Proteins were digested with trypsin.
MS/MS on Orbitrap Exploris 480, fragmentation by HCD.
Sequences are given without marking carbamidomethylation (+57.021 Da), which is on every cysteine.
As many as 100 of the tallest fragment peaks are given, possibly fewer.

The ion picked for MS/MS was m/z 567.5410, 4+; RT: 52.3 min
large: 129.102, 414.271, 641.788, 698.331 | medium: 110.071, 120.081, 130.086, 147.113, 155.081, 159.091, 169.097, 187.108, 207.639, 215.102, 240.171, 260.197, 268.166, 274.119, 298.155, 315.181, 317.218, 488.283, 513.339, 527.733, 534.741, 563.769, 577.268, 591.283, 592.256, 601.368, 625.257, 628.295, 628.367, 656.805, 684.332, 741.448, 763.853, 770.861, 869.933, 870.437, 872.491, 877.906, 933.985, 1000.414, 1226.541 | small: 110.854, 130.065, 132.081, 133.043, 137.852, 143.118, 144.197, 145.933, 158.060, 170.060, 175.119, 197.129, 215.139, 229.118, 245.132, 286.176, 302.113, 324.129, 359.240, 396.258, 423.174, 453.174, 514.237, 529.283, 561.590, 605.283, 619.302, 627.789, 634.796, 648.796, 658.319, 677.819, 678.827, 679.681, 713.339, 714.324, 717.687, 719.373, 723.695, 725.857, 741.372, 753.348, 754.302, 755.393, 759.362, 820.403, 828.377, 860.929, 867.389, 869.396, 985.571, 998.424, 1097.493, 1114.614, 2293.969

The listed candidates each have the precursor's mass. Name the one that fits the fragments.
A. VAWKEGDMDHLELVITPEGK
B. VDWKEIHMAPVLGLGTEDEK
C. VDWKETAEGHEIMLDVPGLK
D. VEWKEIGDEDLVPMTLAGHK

C

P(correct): 0.99
Interpreted peaks: 110.07: imm H, 129.10: y1-H2O, 130.09: y1-NH3, 147.11: y1, 155.08: internal-PG, 159.09: imm W, 187.11: a2, 197.13: internal-VP, 207.64: y4++, 215.10: b2, 229.12: internal-LD, 245.13: internal-IM, 260.20: y2, 268.17: internal-PGL, 274.12: internal-DW-CO, 302.11: internal-DW, 315.18: internal-WK, 317.22: y3, 324.13: internal-EGH, 396.26: y4-H2O, 414.27: y4, 453.17: internal-EGHE, 513.34: y5, 577.27: b10++, 628.37: y6, 641.79: b11++, 658.32: b5, 698.33: b12++, 719.37: y13++, 741.45: y7, 759.36: b6, 763.85: b13++, 860.93: y16-H2O++, 869.40: b15-NH3++, 869.93: y16++, 870.44: y16++ M+1, 872.49: y8, 877.91: b15++, 933.99: y17++, 985.57: y9, 1114.61: y10